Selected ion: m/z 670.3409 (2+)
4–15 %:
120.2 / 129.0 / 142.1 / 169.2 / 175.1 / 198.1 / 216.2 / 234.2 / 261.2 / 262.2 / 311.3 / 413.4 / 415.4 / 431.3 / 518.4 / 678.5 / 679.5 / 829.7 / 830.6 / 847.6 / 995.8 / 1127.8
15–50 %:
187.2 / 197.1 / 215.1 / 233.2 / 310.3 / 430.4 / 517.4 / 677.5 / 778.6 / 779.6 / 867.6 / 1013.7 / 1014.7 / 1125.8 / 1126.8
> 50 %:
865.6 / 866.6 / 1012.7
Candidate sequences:
1. LTLFSTC[Carbamidomethyl]SPASR | firm
Mods: carbamidomethylation on C7
Calculated mass: 1338.6602 Da
Precursor error: +5.3 ppm
Explained intensity: 72%
Bond coverage: 8 of 11
Protein: Transmembrane channel-like protein (TMC4, F1RNH1)
Residues: 556-567
Residues whose order the peaks leave open: L1-T2, P9-S11
Assignments: y1 = 175.1; y4 = 430.4; y5 = 517.4; y6 = 677.5; y7 = 778.6; y8 = 865.6; y9 = 1012.7; y10 = 1125.8; b2 = 215.1; y4-17 = 413.4; y8-18 = 847.6; y9-17 = 995.8; b3-18 = 310.3; a2 = 187.2; Imm-F = 120.2; y5 13C = 518.4; y6 13C = 678.5; y7 13C = 779.6; y8 13C = 866.6; y9 13C = 1013.7

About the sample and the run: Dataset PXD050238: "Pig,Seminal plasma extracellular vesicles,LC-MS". Sample origin: Sus scrofa domesticus. Sample details: strain: Yorkshire; material: seminal plasma extracellular vesicles; extract: ultracentrifugation-isolated vesicles, urea lysis, FASP trypsin digest. Proteins were proteolysed with trypsin. Instrument used: Orbitrap Fusion. Fragmentation used: HCD. Fragment tolerance: 0.5 m/z.